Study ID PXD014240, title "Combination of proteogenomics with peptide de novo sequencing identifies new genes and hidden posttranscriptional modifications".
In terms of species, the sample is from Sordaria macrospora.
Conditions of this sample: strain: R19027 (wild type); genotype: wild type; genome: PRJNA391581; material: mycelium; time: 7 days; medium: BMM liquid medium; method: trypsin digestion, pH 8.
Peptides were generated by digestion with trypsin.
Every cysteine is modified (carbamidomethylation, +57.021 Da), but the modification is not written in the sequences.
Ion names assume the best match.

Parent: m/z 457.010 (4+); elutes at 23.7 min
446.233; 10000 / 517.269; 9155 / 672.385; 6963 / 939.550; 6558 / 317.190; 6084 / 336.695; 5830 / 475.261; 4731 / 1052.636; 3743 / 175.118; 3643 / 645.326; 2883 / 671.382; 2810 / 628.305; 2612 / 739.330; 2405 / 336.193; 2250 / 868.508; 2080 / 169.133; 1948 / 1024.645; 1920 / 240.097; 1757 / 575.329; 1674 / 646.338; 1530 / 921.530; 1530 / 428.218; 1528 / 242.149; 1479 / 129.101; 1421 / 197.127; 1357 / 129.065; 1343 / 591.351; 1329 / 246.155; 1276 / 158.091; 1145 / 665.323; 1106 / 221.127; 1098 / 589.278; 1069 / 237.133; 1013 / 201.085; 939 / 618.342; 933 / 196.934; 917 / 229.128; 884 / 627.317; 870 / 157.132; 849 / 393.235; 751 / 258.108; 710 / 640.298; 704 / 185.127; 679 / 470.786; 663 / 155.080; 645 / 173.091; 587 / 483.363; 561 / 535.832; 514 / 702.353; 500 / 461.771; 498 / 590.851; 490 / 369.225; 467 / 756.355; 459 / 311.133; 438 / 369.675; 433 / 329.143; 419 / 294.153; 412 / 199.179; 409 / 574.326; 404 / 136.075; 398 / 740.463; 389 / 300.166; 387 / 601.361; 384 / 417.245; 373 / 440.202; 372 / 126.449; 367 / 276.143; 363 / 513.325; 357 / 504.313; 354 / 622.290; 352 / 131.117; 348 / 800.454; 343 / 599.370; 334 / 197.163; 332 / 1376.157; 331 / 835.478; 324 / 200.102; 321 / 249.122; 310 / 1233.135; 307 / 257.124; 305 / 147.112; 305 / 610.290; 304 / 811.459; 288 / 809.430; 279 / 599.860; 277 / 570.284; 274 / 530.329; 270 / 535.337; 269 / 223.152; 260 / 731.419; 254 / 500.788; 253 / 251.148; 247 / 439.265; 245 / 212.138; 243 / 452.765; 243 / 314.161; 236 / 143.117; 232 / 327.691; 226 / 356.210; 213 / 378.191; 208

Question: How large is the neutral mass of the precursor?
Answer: In daltons, 1824.011, from (m/z − 1.00728) × 4.

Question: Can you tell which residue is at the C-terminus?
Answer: R = arginine.

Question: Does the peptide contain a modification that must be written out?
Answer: Nope.

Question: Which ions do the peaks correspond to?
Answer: 175.12 [y1 +R] | 246.16 [y2 +A] | 317.19 [y3 +A] | 446.23 [y4 +E] | 517.27 [y5 +A] | 645.33 [y6 +Q] | 129.10 [b2²⁺ +KK] | 483.36 [b4 +LL] | 740.46 [b6 +QE] | 868.51 [b7 +Q] | 939.55 [b8 +A] | 1052.64 [b9 +L] | 590.85 [b10²⁺ +Q] | 158.09 [y1-NH3] | 229.13 [y2-NH3] | 300.17 [y3-NH3] | 428.22 [y4-H2O] | 627.32 [y6-H2O] | 628.31 [y6-NH3] | 314.16 [y6-H2O²⁺] | 756.36 [y7-NH3] | 378.19 [y7-H2O²⁺] | 461.77 [b8-NH3²⁺] | 1024.65 [a9] | 157.13 [internal AL-CO] | 173.09 [internal AE-CO] | 185.13 [internal AL] | 200.10 [internal QA] | 201.09 [internal AE] | 240.10 [internal QE-H2O] | 242.15 [internal LQ] | 257.12 [internal QQ] | 258.11 [internal QE] | 311.13 [internal EQA-H2O] | 329.14 [internal EQA]

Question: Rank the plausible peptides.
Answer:
* KKLLQEQALQQAEAAR (fairly confident)

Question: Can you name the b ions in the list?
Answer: b2, b4, b6, b7, b8, b9 and b10.

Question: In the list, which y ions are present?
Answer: y1, y2, y3, y4, y5 and y6.